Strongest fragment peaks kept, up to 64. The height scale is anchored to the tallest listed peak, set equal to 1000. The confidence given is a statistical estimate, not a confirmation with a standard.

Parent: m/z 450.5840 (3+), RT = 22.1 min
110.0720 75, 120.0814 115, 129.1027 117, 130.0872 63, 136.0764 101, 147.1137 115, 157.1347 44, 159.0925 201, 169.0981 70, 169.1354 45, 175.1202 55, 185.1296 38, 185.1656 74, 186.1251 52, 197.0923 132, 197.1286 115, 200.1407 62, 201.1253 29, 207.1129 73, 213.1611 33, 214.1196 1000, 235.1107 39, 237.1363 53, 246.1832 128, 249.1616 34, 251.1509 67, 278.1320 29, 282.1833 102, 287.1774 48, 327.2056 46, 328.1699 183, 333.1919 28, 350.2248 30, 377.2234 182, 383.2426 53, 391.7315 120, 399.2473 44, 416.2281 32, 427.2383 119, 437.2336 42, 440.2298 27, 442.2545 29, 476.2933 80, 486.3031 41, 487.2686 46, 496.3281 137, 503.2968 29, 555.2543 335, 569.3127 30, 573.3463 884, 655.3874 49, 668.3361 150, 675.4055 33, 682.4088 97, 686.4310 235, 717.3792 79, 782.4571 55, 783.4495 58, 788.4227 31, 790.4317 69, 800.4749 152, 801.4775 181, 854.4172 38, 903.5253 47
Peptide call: GRPEDLWLHVK
Posterior probability: 99%
Elemental formula: C62H96N18O16
Explained intensity: 24%
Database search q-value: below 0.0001
Taxon: Acididesulfobacillus acetoxydans
Observed mass: 1348.730 Da
What each peak is:
110.0720 75 (imm. H), 120.0814 115 (?), 129.1027 117 (y1-H2O), 130.0872 63 (y1-NH3), 136.0764 101 (?), 147.1137 115 (y1), 157.1347 44 (?), 159.0925 201 (imm. W), 169.0981 70 (?), 169.1354 45 (?), 175.1202 55 (?), 185.1296 38 (?), 185.1656 74 (?), 186.1251 52 (?), 197.0923 132 (?), 197.1286 115 (?), 200.1407 62 (?), 201.1253 29 (?), 207.1129 73 (?), 213.1611 33 (?), 214.1196 1000 (?), 235.1107 39 (?), 237.1363 53 (?), 246.1832 128 (y2), 249.1616 34 (?), 251.1509 67 (?), 278.1320 29 (b5^2+), 282.1833 102 (?), 287.1774 48 (?), 327.2056 46 (?), 328.1699 183 (?), 333.1919 28 (y5-NH3^2+), 350.2248 30 (?), 377.2234 182 (?), 383.2426 53 (y3), 391.7315 120 (?), 399.2473 44 (?), 416.2281 32 (?), 427.2383 119 (?), 437.2336 42 (internal WLH), 440.2298 27 (b4), 442.2545 29 (?), 476.2933 80 (?), 486.3031 41 (?), 487.2686 46 (?), 496.3281 137 (y4), 503.2968 29 (?), 555.2543 335 (b5), 569.3127 30 (?), 573.3463 884 (?), 655.3874 49 (?), 668.3361 150 (b6), 675.4055 33 (?), 682.4088 97 (y5), 686.4310 235 (?), 717.3792 79 (?), 782.4571 55 (?), 783.4495 58 (?), 788.4227 31 (?), 790.4317 69 (?), 800.4749 152 (?), 801.4775 181 (?), 854.4172 38 (b7), 903.5253 47 (?)
Probably mixed in: VNIPVMVK, charge 2, m/z 450.28; its peaks: 214.1196 (b2), 327.2056 (b3), 377.2234 (y3), 476.2933 (y4), 573.3463 (y5), 686.4310 (y6), 800.4749 (y7)

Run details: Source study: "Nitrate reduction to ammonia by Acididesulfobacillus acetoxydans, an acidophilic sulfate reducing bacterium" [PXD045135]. Sample origin: Acididesulfobacillus acetoxydans. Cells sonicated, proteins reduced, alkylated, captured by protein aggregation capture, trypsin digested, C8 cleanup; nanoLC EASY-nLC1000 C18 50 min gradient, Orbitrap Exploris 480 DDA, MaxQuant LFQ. Conditions of this sample: strain: DSM 29876; material: cells; medium: anoxic basal medium with glycerol and yeast extract; time: mid-exponential phase; treatment: nitrate as electron acceptor (20 mM nitrate). The proteins were cleaved with trypsin. Instrument and fragmentation method: Orbitrap Exploris 480, HCD.